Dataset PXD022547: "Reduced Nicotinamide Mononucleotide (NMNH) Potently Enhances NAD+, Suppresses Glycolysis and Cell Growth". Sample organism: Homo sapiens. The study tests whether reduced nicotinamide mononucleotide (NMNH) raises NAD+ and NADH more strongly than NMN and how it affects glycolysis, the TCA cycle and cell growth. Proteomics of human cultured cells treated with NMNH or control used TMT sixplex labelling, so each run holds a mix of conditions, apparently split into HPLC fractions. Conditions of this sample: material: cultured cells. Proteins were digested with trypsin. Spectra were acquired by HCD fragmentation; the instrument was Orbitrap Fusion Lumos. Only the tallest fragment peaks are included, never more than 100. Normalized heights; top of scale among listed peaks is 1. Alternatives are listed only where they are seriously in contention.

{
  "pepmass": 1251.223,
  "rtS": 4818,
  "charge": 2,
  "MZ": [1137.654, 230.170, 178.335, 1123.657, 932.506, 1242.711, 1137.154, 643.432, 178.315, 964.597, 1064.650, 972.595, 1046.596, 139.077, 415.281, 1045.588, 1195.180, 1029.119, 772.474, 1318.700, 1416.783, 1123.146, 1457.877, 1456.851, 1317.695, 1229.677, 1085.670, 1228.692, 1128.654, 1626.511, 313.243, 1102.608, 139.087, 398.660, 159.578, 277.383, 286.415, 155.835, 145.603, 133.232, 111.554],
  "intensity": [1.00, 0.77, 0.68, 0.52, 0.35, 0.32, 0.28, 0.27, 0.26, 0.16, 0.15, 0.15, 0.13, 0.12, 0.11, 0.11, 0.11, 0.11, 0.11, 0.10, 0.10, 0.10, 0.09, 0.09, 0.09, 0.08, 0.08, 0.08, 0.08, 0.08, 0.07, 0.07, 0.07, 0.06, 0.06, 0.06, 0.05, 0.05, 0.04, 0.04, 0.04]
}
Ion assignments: 643.432 y4; 772.474 y5 +E; 972.595 y7 +SL; 1085.670 y8 +I; 1456.851 y13; 932.506 b6; 1045.588 b7 +L; 1102.608 b8 +G; 1317.695 b11 +GSA; 1416.783 b12 +V; 1137.154 b18^2; 1242.711 precursor-NH3^2; 230.170 tag ion; 1046.596 b7+i; 1318.700 b11+i
Possible identities:
  C[+57.0215]TLAEK[+229.1629]LGGSAVISLEGK[+229.1629]PL | high
Theoretical neutral mass: 2500.4340 Da; Explained intensity: 41%; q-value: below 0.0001; Source protein: Cofilin-1 (CFL1, P23528); Organism: Homo sapiens; Precursor neutral mass: 2500.431 Da; Order not shown by the fragments: C1-K6, G9-A11, S14-L15, G17-K18, P19-L20